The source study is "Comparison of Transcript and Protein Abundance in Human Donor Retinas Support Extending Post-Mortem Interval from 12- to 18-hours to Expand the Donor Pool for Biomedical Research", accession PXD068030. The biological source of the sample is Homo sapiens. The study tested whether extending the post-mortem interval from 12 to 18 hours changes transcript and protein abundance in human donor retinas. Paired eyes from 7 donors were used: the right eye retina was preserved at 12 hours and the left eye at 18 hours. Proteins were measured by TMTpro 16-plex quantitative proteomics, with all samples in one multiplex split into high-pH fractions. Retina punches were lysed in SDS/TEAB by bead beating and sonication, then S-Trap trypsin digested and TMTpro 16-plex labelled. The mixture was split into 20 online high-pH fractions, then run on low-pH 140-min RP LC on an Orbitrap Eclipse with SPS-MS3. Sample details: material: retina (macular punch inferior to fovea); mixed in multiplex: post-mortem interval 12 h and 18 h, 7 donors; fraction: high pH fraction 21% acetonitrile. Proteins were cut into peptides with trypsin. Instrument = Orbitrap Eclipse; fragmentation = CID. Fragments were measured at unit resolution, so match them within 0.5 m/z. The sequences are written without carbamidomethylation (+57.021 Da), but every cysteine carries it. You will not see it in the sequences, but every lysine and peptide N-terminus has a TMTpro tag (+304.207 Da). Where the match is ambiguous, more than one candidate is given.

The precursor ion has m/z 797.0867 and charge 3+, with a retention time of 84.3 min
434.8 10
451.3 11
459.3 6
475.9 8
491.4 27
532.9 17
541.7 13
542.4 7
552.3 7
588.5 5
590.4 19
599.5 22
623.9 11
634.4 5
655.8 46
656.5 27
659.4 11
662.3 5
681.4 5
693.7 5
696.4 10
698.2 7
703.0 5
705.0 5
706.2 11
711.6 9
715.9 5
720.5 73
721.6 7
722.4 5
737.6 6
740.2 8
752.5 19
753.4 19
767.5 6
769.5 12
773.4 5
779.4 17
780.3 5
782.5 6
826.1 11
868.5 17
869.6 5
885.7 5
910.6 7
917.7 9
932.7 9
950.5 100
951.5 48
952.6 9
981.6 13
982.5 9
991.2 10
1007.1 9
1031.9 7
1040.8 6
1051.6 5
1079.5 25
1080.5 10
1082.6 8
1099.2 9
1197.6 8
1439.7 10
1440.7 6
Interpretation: TVEYALTDLEPATEYTLR
Chance of being right: 99%
Other candidates: n/a
Modifications: only the fixed ones | Monoisotopic mass: 2388.2385 Da | Matched intensity: 62% | Cleavages seen: 11 of 17 | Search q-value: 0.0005 | Organism: Homo sapiens | Termini: one end was not made by the enzyme | Order not shown by the fragments: T1-E3, Y4-A5, P11-A12, Y15-T16, L17-R18
Interpreted peaks:
y8: 950.5
b10(2+): 720.5
y8 M+1: 951.5
b9(2+): 655.8
b6(2+): 491.4
y9: 1079.5
b8(2+): 599.5
y13-H2O(2+): 752.5
b4-H2O: 779.4
b5: 868.5
b6: 981.6
y9 M+1: 1080.5
b10: 1439.7
b6 M+1: 982.5
b17-H2O(2+): 1099.2
b10-H2O(2+): 711.6
b8: 1197.6
b7: 1082.6
y8(2+): 475.9
b14-H2O(2+): 910.6
y4: 552.3
b10 M+1: 1440.7
y6: 782.5
b3: 634.4
b16(2+): 1051.6
y5: 681.4
b5 M+1: 869.6
y12(2+): 705.0
b4-H2O M+1: 780.3